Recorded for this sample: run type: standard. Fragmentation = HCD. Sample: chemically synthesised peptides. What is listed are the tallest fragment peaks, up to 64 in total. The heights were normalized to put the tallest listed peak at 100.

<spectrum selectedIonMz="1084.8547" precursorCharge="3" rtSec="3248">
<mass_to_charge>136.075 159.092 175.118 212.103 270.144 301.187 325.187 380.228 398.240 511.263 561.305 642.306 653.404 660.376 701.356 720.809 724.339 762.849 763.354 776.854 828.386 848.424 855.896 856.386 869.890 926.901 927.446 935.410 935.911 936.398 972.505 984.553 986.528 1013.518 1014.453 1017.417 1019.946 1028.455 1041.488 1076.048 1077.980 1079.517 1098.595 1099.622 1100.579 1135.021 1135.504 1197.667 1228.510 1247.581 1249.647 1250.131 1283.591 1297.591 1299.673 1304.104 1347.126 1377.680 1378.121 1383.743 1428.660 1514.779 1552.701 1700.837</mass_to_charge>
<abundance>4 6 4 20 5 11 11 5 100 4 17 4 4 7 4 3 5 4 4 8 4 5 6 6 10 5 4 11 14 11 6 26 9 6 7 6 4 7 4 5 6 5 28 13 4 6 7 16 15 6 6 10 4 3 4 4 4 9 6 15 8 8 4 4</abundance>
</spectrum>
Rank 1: PNPDKDGPDYEPNLWMWVNPNIVYPPGK
Chance of being right: 0.99
PTMs: none; Theoretical neutral mass: 3251.5386 Da; Share of listed intensity explained: 68%; Backbone bonds with an ion: 14 of 27
Interpreted peaks: 398.240 y4 | 1098.595 y10 | 984.553 y9 | 212.103 b2 | 561.305 y5 | 1197.667 y11 | 1383.743 y12 | 1228.510 b11 | 935.911 b16++ isotope | 301.187 y3 | 325.187 internal PNL | 935.410 b16++ | 936.398 b9 | 869.890 b15++ | 776.854 b14++ | 1514.779 y13 | 660.376 y6 | 1028.455 b17++ | 1135.021 b19++ | 159.092 imm(W) | 1077.980 b18++ | 380.228 y4-H2O | 926.901 b16-NH3++ | 724.339 b7 | 642.306 internal PNLWM | 1019.946 b17-NH3++ | 828.386 internal PNLWMW | 1552.701 b14 | 136.075 imm(Y) | 511.263 internal PNLW | 1700.837 y14